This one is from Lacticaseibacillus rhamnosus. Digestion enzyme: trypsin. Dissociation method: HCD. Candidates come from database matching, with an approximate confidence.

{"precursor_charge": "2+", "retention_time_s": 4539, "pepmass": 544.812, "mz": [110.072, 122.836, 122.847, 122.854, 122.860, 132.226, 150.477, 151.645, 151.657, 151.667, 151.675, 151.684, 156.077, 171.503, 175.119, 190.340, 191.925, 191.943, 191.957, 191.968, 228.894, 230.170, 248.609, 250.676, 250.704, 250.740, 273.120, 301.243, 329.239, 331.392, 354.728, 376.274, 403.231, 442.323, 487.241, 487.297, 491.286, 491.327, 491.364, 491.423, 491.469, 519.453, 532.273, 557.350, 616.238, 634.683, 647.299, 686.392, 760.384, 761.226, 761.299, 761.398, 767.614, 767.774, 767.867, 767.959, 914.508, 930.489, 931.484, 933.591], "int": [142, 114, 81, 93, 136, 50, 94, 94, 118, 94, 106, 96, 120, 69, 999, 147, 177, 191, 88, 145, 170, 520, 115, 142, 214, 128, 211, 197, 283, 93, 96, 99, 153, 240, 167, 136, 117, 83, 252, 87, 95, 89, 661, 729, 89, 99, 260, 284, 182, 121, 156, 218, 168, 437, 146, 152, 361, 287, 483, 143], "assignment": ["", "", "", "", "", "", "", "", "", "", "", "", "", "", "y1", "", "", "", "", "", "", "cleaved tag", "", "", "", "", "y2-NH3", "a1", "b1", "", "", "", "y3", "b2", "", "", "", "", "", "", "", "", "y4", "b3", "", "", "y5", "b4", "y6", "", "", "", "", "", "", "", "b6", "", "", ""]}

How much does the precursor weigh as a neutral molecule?
Neutral mass: 1087.609 Da; formula: (m/z − 1.00728) × 2.

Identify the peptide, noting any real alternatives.
(tmt)-VLN(deam)ELDR [very likely]